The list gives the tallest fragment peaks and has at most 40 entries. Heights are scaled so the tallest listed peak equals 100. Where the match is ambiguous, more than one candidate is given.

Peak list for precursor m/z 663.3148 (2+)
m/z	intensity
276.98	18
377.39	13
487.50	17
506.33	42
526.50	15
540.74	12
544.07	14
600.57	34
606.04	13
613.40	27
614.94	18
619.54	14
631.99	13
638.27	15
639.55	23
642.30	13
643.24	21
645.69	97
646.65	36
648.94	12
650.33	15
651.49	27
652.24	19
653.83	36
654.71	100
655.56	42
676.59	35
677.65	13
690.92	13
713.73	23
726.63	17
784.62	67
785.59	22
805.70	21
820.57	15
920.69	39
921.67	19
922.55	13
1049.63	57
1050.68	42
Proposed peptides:
- YLEDEGIETTR 99%
Formula: C56H88N14O23
Calculated mass: 1324.6147 Da
Bond coverage: 7 of 10
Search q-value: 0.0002
Protein match: Uncharacterized protein (SELMODRAFT_438184, D8QUU9)
Taxon: Selaginella moellendorffii
Residues whose order the peaks leave open: Y1-L2, T9-R11
What each peak is:
y3: 377.39
y4: 506.33
y5: 619.54
b5: 650.33
precursor-H2O^2+: 654.71
y6: 676.59
y6 13C: 677.65
y7: 805.70
b7: 820.57
y8: 920.69
y8 13C: 921.67
y9: 1049.63

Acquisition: Organism(s): Selaginella moellendorffii. Experimental condition: run type: fraction series; material: green tissue; extract: native protein extract, size exclusion chromatography; fraction: SEC fraction 03. Enzymatic digestion was performed using trypsin. MS instrument: Orbitrap Fusion Lumos. Fragments were measured at unit resolution, so match them within 0.5 m/z.